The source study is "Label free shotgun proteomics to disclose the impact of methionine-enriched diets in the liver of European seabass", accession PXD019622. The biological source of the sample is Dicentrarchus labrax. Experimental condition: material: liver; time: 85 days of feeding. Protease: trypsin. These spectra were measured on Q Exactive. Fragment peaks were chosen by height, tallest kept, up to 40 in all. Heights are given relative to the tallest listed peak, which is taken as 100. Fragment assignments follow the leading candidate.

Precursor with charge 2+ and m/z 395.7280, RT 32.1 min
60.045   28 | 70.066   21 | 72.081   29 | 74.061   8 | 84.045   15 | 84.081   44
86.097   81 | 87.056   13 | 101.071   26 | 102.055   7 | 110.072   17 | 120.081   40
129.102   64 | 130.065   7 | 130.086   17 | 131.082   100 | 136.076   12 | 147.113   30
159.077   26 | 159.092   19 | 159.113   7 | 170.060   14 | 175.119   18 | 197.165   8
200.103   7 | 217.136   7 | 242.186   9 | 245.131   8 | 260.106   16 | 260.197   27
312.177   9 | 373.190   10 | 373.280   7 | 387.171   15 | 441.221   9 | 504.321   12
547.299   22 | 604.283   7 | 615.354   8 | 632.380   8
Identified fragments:
a1 60.045
immonium Q-NH3 84.045
immonium K-NH3 84.081
immonium L/I 86.097
immonium Q 101.071
y1-H2O 129.102
y1-NH3 130.086
a2 131.082
y1 147.113
b2 159.077
internal AQ 200.103
internal MI-CO 217.136
y2-H2O 242.186
internal MI 245.131
internal QM 260.106
y2 260.197
internal QMI 373.190
y3 373.280
y4 504.321
y5-NH3 615.354
y5 632.380
Peptide call: SAQMILK
Chance of being right: 99%
Mods: none | Formula: C34H63N9O10S | Theoretical neutral mass: 789.4419 Da | Explained intensity: 66% | Protein: Acyl-coenzyme A oxidase (acox1, A0A8C4HZJ5) | Position in protein: 73-79 | Species: Dicentrarchus labrax | Neutral mass: 789.441 Da | Residues the ladder does not order: S1-A2